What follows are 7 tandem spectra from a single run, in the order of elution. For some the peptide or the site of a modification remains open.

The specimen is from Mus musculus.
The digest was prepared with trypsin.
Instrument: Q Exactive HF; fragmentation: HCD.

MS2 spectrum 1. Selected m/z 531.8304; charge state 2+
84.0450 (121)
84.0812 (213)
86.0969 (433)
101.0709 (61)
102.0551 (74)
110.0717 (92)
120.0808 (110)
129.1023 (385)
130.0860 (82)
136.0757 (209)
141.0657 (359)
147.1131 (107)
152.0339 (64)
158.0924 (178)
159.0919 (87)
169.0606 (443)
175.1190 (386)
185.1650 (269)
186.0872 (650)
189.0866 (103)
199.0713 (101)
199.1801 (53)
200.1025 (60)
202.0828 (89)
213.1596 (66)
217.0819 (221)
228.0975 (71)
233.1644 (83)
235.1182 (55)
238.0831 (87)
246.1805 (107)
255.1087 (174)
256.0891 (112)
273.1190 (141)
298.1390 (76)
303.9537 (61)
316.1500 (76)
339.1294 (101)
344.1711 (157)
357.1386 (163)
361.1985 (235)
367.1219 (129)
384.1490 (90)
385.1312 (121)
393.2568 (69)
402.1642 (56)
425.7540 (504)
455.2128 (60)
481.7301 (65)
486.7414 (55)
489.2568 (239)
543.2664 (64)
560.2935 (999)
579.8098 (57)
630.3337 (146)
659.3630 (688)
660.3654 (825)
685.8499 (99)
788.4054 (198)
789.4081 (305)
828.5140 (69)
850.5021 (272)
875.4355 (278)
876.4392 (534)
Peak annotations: no ion series assigned
Suggested sequence: unidentified
Precursor neutral mass: 1061.646 Da

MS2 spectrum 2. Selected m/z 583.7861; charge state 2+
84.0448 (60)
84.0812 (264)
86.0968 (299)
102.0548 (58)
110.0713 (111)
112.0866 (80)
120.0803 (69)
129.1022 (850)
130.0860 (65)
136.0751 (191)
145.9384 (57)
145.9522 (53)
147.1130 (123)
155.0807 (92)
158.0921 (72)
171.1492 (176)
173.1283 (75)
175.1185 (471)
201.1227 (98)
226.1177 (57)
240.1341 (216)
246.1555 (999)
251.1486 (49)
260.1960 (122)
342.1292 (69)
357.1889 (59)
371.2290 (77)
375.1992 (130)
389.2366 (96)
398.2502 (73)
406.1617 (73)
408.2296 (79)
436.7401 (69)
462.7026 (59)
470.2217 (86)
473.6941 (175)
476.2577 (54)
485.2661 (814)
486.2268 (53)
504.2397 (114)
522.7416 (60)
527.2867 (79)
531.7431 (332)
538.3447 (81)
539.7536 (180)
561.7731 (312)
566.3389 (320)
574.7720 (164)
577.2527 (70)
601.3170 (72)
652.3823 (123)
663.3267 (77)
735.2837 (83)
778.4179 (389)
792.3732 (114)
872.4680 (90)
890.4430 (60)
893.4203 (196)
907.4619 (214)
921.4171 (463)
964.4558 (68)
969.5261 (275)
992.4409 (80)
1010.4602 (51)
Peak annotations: 84.0448 = Imm-E-H2O; 86.0968 = Imm-L/I; 102.0548 = Imm-E; 112.0866 = Imm-R-NH3; 158.0921 = y1-NH3; 173.1283 = a2; 175.1185 = y1; 201.1227 = b2; 246.1555 = y2; 357.1889 = y3-H2O; 375.1992 = y3; 486.2268 = y4-H2O; 504.2397 = y4; 663.3267 = b6; 735.2837 = y6-NH3; 792.3732 = b7; 893.4203 = a8; 921.4171 = b8
Suggested sequence: VTLTPEEEAR with a sodium ion in place of a proton (+21.982 Da) (unlocalised), probability 0.90
Precursor neutral mass: 1165.558 Da

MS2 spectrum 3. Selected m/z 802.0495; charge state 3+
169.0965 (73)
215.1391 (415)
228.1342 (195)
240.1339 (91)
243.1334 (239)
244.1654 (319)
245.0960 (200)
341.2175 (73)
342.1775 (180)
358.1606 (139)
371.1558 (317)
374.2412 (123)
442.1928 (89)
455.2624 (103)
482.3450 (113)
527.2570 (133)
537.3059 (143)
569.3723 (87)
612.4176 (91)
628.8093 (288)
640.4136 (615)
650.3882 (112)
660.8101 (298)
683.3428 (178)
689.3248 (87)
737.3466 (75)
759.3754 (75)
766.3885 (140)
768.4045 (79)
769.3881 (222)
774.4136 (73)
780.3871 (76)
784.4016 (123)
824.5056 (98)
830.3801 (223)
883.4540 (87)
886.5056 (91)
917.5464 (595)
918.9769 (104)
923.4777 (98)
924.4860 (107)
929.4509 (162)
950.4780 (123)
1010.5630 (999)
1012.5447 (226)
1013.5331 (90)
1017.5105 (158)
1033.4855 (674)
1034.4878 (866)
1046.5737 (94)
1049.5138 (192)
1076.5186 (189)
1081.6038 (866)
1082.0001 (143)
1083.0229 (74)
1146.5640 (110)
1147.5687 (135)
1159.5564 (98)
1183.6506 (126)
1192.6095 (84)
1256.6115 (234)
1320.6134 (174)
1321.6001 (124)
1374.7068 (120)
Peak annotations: 215.1391 = a2; 243.1334 = b2; 358.1606 = b3; 374.2412 = y3; 537.3059 = y4; 650.3882 = y5; 917.5464 = y8; 950.4780 = y16^2; 1183.6506 = y10
Suggested sequence: IEDM[Oxidation]AM[Dioxidation]MTHLHEPAVLYNLK, probability 0.20; else IEDM[Oxidation]AMM[Dioxidation]THLHEPAVLYNLK, probability 0.15; else anything else, probability 0.65
Same sequence; the site is what is uncertain.
Precursor neutral mass: 2403.127 Da

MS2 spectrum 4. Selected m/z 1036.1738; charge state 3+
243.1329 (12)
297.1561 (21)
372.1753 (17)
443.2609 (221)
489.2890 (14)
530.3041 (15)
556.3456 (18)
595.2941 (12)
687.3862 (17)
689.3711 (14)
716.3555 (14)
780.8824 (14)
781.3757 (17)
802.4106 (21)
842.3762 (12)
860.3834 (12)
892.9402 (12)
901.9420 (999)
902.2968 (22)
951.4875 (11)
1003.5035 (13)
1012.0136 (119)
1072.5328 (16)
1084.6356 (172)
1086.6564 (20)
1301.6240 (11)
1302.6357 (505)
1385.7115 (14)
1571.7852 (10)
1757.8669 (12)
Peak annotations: 297.1561 = b4-H2O; 372.1753 = internal-EEI; 1302.6357 = y23^2
Suggested sequence: SVGAGEEIAGLKEEC[Carbamidomethyl]AQLQKALESSESQR selected as M+2, probability 0.15; else SVGAGEEIAGLKEEC[Carbamidomethyl]AQ[Deamidated]LQKALESSESQR selected as M+1, probability 0.05; else SVGAGEEIAGLKEEC[Carbamidomethyl]AQLQKALESSESQ[Deamidated]R selected as M+1, probability 0.05; else SVGAGEEIAGLKEEC[Carbamidomethyl]AQLQ[Deamidated]KALESSESQR selected as M+1, probability 0.05; else anything else, probability 0.70
Either deamidation, or the instrument picked a heavier isotope.
Precursor neutral mass: 3105.500 Da (M+2 peak)

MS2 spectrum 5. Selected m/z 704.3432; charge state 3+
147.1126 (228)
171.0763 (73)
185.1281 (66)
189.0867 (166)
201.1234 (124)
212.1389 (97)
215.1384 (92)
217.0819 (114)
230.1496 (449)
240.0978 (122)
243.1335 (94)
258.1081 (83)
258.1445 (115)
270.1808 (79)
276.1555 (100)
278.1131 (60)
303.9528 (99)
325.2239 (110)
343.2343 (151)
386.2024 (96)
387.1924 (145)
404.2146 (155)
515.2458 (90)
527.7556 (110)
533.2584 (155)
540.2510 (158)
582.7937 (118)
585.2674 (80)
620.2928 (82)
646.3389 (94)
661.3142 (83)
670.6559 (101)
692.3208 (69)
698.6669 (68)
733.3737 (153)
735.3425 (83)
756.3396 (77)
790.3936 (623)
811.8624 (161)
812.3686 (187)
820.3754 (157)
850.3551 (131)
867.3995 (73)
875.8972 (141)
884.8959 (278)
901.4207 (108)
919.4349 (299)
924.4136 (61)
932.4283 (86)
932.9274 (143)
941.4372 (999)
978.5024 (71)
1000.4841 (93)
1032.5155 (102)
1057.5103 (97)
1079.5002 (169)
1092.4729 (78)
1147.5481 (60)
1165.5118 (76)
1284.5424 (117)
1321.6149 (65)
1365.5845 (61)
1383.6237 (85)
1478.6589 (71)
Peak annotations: 147.1126 = y1; 201.1234 = internal-SL; 212.1389 = b2-H2O; 215.1384 = internal-LE-CO; 230.1496 = b2; 240.0978 = internal-EQ-H2O; 243.1335 = internal-LE; 258.1081 = internal-EQ; 258.1445 = y2-H2O; 276.1555 = y2; 325.2239 = b3-H2O; 343.2343 = b3; 386.2024 = y3-H2O; 387.1924 = y3-NH3; 404.2146 = y3; 515.2458 = y4-H2O; 533.2584 = y4; 540.2510 = b9^2; 585.2674 = y10^2; 646.3389 = y5; 661.3142 = b11^2; 670.6559 = y17^3; 692.3208 = y12^2; 698.6669 = parent-NH3^3; 733.3737 = y6; 756.3396 = y13^2; 790.3936 = y7; 811.8624 = y14-NH3^2; 812.3686 = y14-NH3^2 M+1; 820.3754 = y14^2; 875.8972 = y15-H2O^2; 884.8959 = y15^2; 901.4207 = y8-H2O; 919.4349 = y8; 932.4283 = y16-H2O^2; 932.9274 = y16-NH3^2; 941.4372 = y16^2; 1032.5155 = y9; 1079.5002 = b9; 1284.5424 = y11; 1321.6149 = b11; 1383.6237 = y12
Suggested sequence: TKLEQQVDDLEGSLEQEK + a sodium ion in place of a proton (+21.982 Da) (site open), probability 0.90
Precursor neutral mass: 2110.008 Da

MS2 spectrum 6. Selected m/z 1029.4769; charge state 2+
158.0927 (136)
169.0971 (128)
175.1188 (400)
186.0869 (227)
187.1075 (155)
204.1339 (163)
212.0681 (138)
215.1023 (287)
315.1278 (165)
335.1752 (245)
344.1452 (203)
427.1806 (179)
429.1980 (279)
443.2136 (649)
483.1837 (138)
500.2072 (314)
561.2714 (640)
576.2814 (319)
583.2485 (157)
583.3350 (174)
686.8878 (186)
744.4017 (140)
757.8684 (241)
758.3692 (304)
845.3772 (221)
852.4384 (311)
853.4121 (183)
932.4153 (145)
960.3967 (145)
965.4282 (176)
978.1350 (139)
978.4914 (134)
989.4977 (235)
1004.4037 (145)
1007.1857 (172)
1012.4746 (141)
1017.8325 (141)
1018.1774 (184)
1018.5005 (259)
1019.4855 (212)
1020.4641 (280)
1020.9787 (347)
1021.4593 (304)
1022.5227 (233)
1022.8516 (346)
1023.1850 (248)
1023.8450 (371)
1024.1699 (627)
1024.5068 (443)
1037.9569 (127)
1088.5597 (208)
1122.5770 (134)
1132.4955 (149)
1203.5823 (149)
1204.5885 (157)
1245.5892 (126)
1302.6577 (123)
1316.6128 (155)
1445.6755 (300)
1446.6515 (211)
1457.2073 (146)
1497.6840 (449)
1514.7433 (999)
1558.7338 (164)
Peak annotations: 158.0927 = a2; 186.0869 = b2; 187.1075 = y2-NH3; 204.1339 = y2; 315.1278 = b3; 335.1752 = y3; 483.1837 = b5-NH3; 500.2072 = b5; 561.2714 = y5; 1004.4037 = y8; 1020.4641 = parent-H2O^2; 1020.9787 = parent-NH3^2; 1132.4955 = y9; 1245.5892 = y10; 1316.6128 = y11; 1445.6755 = y12; 1497.6840 = b13; 1558.7338 = y13
Suggested sequence: NAENAIEALKEYEPEMGK, carrying a sodium ion in place of a proton (+21.982 Da) at an undetermined site, probability 0.90
Precursor neutral mass: 2056.939 Da

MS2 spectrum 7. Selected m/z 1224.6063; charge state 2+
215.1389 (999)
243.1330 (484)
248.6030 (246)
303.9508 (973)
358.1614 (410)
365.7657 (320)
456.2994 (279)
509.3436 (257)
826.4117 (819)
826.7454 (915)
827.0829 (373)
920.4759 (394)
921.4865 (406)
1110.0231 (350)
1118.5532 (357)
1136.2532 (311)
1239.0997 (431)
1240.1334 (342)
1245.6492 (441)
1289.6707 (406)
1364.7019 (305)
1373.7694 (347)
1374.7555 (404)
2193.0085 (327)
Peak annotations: no ion series assigned
Suggested sequence: unknown
Precursor neutral mass: 2447.198 Da